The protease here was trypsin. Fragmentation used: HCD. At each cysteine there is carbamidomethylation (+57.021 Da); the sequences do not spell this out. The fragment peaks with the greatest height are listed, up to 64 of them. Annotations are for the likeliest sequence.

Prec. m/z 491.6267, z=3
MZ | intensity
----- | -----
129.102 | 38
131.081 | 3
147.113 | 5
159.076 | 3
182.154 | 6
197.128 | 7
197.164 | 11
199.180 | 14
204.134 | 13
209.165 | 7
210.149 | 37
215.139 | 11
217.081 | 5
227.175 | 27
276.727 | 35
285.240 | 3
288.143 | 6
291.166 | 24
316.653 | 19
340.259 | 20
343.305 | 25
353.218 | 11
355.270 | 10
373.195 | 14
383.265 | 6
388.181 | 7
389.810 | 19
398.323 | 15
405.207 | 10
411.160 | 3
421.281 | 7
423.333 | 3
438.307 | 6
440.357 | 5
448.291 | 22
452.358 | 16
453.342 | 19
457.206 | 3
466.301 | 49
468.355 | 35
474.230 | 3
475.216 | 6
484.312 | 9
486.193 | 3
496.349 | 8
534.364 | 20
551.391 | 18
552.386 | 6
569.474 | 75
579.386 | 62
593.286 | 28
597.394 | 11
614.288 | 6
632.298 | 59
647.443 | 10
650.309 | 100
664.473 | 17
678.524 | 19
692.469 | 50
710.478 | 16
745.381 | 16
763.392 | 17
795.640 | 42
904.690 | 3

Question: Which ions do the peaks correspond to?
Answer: y(1)-H2O 129.102 | int GT-CO 131.081 | y(1) 147.113 | int GT 159.076 | int LL-CO 199.180 | y(2) 204.134 | a(2) 215.139 | int LL 227.175 | y(6)-H2O++ 288.143 | y(3) 291.166 | y(7)-H2O++ 316.653 | int LLL 340.259 | b(3)-H2O 353.218 | int IKL 355.270 | y(8)-H2O++ 373.195 | y(4)-NH3 388.181 | y(4) 405.207 | int LLLL 453.342 | b(4)-H2O 466.301 | int IKLL 468.355 | y(5)-H2O 474.230 | y(5)-NH3 475.216 | b(4) 484.312 | b(5)-H2O 579.386 | y(6) 593.286 | b(5) 597.394 | y(7)-H2O 632.298 | y(7) 650.309 | b(6)-H2O 692.469 | b(6) 710.478 | y(8)-H2O 745.381 | y(8) 763.392

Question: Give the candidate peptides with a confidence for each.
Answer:
1. EIKLLLLGTSNSGK: near certain

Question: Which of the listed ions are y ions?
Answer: y1, y2, y3, y4, y6, y7 and y8.